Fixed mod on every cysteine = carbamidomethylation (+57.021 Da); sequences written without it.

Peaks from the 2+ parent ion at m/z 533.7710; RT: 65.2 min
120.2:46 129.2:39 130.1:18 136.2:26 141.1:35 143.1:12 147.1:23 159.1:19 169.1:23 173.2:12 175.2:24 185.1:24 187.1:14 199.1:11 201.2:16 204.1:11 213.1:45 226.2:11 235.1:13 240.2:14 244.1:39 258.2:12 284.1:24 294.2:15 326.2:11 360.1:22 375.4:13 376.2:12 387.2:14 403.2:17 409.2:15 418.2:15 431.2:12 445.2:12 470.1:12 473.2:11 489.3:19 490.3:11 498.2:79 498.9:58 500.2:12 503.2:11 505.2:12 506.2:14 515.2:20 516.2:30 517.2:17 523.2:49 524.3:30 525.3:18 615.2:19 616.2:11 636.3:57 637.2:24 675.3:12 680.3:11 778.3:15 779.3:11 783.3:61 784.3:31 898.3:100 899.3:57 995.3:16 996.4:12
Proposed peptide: APDFLNSFR
Posterior probability: 99%
Modified residues: none; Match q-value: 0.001; Source protein: EF-hand domain-containing protein (A0A913Y5A9); Location: 174-182; Taxon: Exaiptasia diaphana; Precursor neutral mass: 1065.527 Da
Peak annotations: 120.2 -> F immonium, 141.1 -> a2, 169.1 -> b2, 175.2 -> y1, 284.1 -> b3, 409.2 -> y3, 431.2 -> b4, 498.2 -> y8++, 505.2 -> y4-H2O, 506.2 -> y4-NH3, 523.2 -> y4, 636.3 -> y5, 637.2 -> y5 M+1, 783.3 -> y6, 784.3 -> y6 M+1, 898.3 -> y7, 899.3 -> y7 M+1, 995.3 -> y8, 996.4 -> y8 M+1

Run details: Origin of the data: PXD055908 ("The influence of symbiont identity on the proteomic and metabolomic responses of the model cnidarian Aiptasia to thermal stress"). This sample is of Exaiptasia diaphana origin. Sample details: material: host tissue fraction (symbionts removed). The proteins had been digested by trypsin. How were the spectra acquired? On Orbitrap Fusion Lumos, using HCD. Fragments were measured at unit resolution, so match them within 0.5 m/z.